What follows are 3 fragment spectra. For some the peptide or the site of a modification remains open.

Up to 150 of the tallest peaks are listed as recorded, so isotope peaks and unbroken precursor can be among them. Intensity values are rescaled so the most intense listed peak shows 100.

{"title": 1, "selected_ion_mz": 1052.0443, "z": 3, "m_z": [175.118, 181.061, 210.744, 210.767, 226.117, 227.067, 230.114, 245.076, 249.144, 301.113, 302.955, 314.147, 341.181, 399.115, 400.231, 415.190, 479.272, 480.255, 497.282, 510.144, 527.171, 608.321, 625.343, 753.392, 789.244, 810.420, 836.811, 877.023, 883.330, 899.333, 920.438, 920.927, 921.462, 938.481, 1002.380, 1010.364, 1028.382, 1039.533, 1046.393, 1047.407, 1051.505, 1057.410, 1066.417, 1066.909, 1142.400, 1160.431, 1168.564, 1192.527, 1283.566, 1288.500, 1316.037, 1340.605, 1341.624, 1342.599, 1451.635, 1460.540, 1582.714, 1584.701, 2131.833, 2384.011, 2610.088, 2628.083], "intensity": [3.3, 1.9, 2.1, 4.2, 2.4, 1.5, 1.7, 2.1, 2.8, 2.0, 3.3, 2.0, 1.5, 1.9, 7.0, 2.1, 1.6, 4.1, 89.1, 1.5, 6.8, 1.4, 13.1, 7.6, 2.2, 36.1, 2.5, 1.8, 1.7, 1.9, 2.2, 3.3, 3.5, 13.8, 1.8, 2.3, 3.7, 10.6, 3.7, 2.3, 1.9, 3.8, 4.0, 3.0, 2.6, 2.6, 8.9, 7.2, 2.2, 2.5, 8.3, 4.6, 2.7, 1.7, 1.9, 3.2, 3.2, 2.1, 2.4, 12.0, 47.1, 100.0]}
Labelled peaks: no assignments
Call: no reliable match

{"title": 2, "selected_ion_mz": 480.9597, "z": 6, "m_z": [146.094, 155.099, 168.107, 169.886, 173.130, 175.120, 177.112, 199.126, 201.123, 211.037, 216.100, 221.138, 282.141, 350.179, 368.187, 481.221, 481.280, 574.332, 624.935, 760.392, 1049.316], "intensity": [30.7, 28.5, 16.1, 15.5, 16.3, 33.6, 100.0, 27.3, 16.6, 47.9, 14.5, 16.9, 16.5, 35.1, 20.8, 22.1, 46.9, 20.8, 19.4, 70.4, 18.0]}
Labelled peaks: 173.130 [a_2+], 175.120 [y_1+], 201.123 [b_2+], 574.332 [y_9++]
Call: ISSLLRDLPTLNALLIAC(cam)LLLRVFR
Estimated confidence: low

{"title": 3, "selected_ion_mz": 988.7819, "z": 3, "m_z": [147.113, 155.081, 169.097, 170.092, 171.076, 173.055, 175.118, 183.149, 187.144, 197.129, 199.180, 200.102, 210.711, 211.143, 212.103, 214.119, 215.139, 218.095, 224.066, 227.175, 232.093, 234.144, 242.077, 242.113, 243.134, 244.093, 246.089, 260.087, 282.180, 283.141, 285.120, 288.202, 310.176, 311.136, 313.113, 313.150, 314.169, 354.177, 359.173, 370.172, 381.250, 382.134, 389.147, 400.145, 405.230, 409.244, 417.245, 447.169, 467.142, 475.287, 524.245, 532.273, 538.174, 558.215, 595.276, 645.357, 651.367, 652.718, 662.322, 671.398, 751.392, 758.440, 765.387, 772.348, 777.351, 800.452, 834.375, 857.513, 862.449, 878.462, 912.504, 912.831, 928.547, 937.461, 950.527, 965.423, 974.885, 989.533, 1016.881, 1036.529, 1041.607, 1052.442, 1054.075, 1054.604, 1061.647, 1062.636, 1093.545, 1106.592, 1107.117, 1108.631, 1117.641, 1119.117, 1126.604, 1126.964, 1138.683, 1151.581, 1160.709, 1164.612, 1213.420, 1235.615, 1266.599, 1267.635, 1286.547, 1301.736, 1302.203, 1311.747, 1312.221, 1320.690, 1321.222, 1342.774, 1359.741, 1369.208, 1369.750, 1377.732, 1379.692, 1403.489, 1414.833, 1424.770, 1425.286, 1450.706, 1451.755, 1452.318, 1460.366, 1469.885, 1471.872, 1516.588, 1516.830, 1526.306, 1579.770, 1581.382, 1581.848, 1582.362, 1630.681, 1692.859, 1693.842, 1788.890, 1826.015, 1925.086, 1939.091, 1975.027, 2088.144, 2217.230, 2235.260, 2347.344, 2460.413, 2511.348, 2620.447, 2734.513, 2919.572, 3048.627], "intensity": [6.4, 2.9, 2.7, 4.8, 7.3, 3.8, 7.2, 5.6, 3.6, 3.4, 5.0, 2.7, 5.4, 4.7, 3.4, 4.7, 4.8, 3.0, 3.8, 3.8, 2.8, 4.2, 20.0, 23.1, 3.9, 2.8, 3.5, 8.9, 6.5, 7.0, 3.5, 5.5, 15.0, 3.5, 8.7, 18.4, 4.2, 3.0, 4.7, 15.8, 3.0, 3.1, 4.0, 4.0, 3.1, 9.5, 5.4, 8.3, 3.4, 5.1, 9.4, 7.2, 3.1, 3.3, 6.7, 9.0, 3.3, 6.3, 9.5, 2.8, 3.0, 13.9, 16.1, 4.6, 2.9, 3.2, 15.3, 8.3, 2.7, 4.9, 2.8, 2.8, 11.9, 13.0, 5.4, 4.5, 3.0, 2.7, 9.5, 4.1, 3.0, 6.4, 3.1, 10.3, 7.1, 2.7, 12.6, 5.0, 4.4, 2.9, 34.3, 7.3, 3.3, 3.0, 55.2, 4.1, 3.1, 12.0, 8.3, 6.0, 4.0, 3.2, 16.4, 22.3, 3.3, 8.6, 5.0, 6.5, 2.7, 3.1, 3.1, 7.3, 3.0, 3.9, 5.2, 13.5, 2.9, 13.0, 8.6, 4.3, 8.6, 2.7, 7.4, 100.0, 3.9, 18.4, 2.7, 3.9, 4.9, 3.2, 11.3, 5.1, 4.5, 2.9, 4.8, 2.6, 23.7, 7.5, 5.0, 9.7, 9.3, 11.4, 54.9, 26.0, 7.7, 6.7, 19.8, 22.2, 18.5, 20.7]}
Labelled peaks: no assignments
Call: no peptide assigned

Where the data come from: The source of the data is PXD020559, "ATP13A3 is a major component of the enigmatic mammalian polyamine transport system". Source species: Cricetulus griseus. Digestion enzyme: trypsin. The spectra were recorded on Q Exactive HF. Charge deconvolution was applied to those fragments whose charge was readable.